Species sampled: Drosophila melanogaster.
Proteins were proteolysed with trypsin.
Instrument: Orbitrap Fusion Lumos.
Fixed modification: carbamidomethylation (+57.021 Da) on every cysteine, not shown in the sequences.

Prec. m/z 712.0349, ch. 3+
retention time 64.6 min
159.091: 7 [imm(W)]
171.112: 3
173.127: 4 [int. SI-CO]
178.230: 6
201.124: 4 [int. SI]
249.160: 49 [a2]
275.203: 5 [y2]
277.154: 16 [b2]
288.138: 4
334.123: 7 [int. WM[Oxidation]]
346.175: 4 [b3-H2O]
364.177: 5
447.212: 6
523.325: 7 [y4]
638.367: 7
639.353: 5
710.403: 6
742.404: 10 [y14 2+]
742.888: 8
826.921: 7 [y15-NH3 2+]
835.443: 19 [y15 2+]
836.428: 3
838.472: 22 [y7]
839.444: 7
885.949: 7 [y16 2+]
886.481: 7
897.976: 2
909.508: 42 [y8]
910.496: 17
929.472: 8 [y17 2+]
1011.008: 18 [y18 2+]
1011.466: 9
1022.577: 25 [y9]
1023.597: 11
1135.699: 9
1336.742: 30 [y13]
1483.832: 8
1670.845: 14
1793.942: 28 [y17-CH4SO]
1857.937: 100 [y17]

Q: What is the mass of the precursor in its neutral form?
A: The neutral mass is 2133.083 Da, from (m/z − 1.00728) × 3.

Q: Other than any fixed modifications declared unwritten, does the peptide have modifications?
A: Yes. Reportable: oxidation on M6.

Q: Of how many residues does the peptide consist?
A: 19 residues in total.

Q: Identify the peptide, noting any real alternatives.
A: LYSTWM[Oxidation]GGSILASLDTFKK
Confidence: confident, 99%

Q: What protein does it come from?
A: Actin-related protein 1 (Arp1, P45889), residues 337 to 355.

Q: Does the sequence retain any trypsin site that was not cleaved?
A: Yes, 1: after K18.